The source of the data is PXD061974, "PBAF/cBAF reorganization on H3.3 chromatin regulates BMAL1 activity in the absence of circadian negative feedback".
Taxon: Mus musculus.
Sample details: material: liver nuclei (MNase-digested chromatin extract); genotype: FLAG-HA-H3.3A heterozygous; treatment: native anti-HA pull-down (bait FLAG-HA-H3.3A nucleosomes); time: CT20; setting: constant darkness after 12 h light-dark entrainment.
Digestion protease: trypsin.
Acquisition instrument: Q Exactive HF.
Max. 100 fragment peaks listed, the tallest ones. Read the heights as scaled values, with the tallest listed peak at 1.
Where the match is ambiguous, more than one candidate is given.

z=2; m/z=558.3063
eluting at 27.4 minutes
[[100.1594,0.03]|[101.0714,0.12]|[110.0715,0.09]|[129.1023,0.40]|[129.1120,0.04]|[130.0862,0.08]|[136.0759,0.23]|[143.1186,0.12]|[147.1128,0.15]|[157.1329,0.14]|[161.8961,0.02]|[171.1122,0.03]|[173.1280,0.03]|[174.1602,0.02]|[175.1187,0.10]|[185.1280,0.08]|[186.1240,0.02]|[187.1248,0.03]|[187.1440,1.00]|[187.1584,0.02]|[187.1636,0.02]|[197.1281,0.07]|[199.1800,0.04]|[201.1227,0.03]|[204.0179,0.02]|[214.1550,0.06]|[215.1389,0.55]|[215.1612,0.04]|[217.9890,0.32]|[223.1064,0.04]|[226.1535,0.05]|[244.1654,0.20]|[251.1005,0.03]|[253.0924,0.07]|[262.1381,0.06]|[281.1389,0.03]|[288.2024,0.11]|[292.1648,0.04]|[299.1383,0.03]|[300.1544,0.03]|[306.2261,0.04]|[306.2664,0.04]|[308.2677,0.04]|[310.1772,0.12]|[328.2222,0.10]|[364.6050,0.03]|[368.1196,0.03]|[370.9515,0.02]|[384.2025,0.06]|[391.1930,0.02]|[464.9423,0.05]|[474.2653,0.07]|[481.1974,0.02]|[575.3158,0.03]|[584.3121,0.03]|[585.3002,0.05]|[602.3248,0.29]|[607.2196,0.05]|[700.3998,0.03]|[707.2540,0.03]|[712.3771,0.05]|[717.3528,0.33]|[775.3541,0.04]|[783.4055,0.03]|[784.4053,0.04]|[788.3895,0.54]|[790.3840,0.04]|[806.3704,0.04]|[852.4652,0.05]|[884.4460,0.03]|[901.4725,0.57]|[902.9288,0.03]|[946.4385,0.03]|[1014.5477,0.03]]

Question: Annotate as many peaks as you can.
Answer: 101.07 is Q immonium | 129.11 is R immonium | 157.13 is int. LA-CO | 175.12 is y1 | 185.13 is int. LA | 187.14 is a2 | 197.13 is b2-H2O | 215.14 is b2 | 288.20 is y2 | 300.15 is int. LAD | 328.22 is b3 | 474.27 is y4 | 584.31 is y5-H2O | 585.30 is y5-NH3 | 602.32 is y5 | 717.35 is y6 | 788.39 is y7 | 884.45 is y8-NH3 | 901.47 is y8 | 1014.55 is y9

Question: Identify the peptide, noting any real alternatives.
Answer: TLLADQGEIR
Posterior probability: 99%

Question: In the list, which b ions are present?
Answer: b2 and b3.

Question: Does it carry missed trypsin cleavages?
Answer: No missed sites.

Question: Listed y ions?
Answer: y1, y2, y4, y5, y6, y7, y8 and y9.